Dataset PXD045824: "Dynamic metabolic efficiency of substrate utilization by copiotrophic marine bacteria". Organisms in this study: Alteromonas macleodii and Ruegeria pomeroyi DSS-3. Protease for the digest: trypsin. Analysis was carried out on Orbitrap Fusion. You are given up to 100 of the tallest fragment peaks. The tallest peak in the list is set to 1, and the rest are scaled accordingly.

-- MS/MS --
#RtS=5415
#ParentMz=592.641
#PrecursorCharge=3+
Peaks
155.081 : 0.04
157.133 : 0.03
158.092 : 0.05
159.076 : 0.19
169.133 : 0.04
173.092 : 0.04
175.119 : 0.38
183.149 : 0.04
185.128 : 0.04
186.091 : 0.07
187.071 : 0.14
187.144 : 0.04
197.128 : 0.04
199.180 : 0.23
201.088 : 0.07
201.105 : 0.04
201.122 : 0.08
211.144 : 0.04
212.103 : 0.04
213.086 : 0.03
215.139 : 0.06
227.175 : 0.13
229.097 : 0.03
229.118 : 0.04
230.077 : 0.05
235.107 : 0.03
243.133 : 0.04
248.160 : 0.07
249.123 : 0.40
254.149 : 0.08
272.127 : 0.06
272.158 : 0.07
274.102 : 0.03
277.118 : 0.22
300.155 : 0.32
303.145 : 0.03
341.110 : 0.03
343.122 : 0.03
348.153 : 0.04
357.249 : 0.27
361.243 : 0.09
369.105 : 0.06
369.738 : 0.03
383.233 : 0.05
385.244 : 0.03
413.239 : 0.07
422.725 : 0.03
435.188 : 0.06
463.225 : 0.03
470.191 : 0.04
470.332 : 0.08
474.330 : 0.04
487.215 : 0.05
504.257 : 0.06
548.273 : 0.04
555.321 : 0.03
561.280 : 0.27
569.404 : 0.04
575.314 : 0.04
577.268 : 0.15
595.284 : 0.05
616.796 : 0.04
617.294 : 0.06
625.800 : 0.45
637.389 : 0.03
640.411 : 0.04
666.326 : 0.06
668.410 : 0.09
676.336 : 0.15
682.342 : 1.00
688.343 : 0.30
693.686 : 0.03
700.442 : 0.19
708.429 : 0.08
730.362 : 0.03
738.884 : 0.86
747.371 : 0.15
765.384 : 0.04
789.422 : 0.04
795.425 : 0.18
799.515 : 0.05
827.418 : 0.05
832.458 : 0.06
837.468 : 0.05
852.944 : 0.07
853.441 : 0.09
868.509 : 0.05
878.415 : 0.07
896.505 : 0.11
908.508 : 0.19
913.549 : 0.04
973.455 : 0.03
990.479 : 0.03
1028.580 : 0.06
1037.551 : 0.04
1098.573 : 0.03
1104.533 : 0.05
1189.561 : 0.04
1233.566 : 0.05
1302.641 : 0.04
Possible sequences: {"ADILLENYRPGVMER": "99%"}
Elemental formula: C77H126N22O24S
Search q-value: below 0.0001
Protein match: CaiB/BaiF family protein (SPO2040, Q5LRT4)
Precursor neutral mass: 1774.901 Da
Ions assigned: 155.081 internal PG | 158.092 y1-NH3+ | 159.076 a2+ | 175.119 y1+ | 187.071 b2+ | 199.180 internal IL-CO | 201.122 internal DI-CO | 215.139 internal LE-CO | 227.175 internal IL | 229.118 internal DI | 243.133 internal LE | 254.149 internal PGV | 272.158 a3+ | 300.155 b3+ | 385.244 a4+ | 413.239 b4+ | 422.725 y7++ | 504.257 y8++ | 561.280 y9++ | 616.796 y10-H2O++ | 625.800 y10++ | 682.342 y11++ | 688.343 y6+ | 738.884 y12++ | 795.425 y13++ | 827.418 y7-NH3+ | 852.944 y14++ | 853.441 y14++ isotope | 990.479 y8-NH3+ | 1104.533 y9-NH3+ | 1233.566 y10-NH3+